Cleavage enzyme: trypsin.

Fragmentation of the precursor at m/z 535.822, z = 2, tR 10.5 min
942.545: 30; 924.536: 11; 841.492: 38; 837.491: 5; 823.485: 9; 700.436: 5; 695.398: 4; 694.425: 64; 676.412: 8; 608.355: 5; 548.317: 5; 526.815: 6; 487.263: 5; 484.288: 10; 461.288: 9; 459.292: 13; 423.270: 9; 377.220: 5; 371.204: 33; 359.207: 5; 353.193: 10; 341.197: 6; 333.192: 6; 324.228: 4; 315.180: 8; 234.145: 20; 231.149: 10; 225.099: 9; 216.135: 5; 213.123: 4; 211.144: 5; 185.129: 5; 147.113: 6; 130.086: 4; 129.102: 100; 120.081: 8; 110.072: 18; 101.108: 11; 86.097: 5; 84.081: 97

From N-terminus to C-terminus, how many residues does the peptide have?
Number of residues: 9.

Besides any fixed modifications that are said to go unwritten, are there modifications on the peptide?
The answer is no.

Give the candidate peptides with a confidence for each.
KTFPLIHSK
Reliability: 99%

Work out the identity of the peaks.
y1 147.113, y2 234.145, y3 371.204, y4 484.288, y6 694.425, y7 841.492, y8 942.545, b3 377.220, b6 700.436, b7 837.491, b8 924.536, y1-18 129.102, y1-17 130.086, y2-18 216.135, y3-18 353.193, y6-18 676.412, y7-18 823.485, b2-17 213.123, b3-18 359.207, a1 101.108, parent-18^2 526.815, int. PL 211.144, int. HS 225.099, int. PLI 324.228, int. PLIH 461.288, int. PLIHS 548.317, Imm-K-17 84.081, Imm-L/I 86.097, Imm-H 110.072, Imm-F 120.081

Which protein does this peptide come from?
Peptidase M20 dimerisation domain-containing protein (SMACR_08404, A0A8S8ZI54), residues 139 to 147.

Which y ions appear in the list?
y1, y2, y3, y4, y6, y7 and y8.

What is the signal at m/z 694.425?
m/z 694.425 is assigned as y6, that is, the last 6 residues (PLIHSK), charge 1+.

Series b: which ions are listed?
b3, b6, b7 and b8.